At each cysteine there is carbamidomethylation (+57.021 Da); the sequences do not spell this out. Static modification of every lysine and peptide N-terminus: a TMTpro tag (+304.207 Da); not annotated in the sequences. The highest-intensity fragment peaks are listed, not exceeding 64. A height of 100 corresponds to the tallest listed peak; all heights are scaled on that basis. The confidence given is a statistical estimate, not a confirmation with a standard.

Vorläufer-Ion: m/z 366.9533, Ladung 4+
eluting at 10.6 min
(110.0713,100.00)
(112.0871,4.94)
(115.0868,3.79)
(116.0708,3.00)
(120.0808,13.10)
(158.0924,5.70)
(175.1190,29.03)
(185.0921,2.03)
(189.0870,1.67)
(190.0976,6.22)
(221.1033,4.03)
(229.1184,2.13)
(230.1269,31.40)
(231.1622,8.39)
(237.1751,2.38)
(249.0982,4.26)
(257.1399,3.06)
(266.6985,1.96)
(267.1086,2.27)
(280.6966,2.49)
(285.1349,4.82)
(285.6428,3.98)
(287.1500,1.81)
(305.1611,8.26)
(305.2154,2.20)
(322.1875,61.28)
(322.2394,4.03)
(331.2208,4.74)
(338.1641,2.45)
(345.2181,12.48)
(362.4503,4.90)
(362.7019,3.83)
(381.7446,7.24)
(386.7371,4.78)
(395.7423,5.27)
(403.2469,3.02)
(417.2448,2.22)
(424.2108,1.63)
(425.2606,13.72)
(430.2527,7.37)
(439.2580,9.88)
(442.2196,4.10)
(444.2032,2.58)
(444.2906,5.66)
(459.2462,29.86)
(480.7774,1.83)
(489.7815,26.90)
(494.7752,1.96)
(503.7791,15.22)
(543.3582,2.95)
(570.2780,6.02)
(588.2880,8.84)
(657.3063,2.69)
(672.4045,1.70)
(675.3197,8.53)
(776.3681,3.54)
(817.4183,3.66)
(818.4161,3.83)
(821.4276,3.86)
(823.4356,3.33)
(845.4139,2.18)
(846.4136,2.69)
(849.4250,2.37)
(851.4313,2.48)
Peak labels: 110.0713: imm(H), 112.0871: imm(R-NH3), 120.0808: imm(F), 158.0924: y1-NH3, 175.1190: y1, 189.0870: int(TS), 229.1184: int(VE), 230.1269: y3 2+, 231.1622: b1 2+, 249.0982: int(EH-H2O), 257.1399: int(HF-CO), 267.1086: int(EH), 280.6966: b2 2+, 285.1349: int(HF), 285.6428: y4-H2O 2+, 305.1611: y2-NH3, 305.2154: tag ion, 322.1875: y2, 338.1641: y5 2+, 345.2181: b3 2+, 362.4503: p-H2O 4+, 362.7019: p-H2O 4+ 13C, 386.7371: b4-H2O 2+, 395.7423: b4 2+, 430.2527: b5-H2O 2+, 439.2580: b5 2+, 442.2196: y3-NH3, 444.2032: y7-H2O 2+, 459.2462: y3, 494.7752: b6-H2O 2+, 503.7791: b6 2+, 543.3582: b2-NH3, 570.2780: y4-H2O, 588.2880: y4, 657.3063: y5-H2O, 672.4045: b3-NH3, 675.3197: y5, 776.3681: y6
Sequence: RVETSEHFR
Confidence in the match: confident, 99%
PTMs: only the fixed ones; Chemical formula: C57[13C]7H102N18[15N]2O19; Precursor error: +2.4 ppm; Intensity explained: 78%; Cleavages seen: 8 of 8; Species: Homo sapiens; Measured neutral mass: 1463.784 Da; Order not fixed by the main ion series: none

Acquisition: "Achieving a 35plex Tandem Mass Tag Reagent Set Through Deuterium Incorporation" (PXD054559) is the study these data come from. The origin of the sample is Homo sapiens. Sample details: material: cells. The proteins were cleaved with trypsin. Fragmentation mode: HCD.